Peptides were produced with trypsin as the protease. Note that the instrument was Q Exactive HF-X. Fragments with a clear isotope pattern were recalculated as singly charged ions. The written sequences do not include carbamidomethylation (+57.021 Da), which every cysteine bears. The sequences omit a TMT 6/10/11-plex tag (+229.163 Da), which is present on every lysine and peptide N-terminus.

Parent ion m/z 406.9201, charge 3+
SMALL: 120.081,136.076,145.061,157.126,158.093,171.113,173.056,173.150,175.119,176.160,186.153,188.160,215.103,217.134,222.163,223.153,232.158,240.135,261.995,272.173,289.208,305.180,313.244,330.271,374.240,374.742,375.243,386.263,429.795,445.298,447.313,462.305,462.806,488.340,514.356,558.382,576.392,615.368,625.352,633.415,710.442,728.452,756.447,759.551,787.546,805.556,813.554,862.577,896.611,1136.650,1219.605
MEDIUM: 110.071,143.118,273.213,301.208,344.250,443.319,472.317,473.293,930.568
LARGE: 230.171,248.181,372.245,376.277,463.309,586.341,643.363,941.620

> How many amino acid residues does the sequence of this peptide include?
Residues: 8.

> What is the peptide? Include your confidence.
AAVDGLSK
How sure: 99%

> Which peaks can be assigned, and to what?
143.12 [internal AV-CO] | 145.06 [internal DG-CO] | 171.11 [internal AV] | 173.06 [internal DG] | 215.10 [internal VD] | 223.15 [y2-H2O^2] | 230.17 [intact tag] | 232.16 [y2^2] | 273.21 [a1] | 301.21 [b1] | 344.25 [a2] | 372.25 [b2] | 376.28 [y1] | 443.32 [a3] | 445.30 [y2-H2O] | 463.31 [y2] | 558.38 [y3-H2O] | 576.39 [y3] | 586.34 [b4] | 615.37 [a5] | 625.35 [b5-H2O] | 633.42 [y4] | 643.36 [b5] | 728.45 [a6] | 756.45 [b6]

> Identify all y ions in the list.
y1, y2, y3 and y4.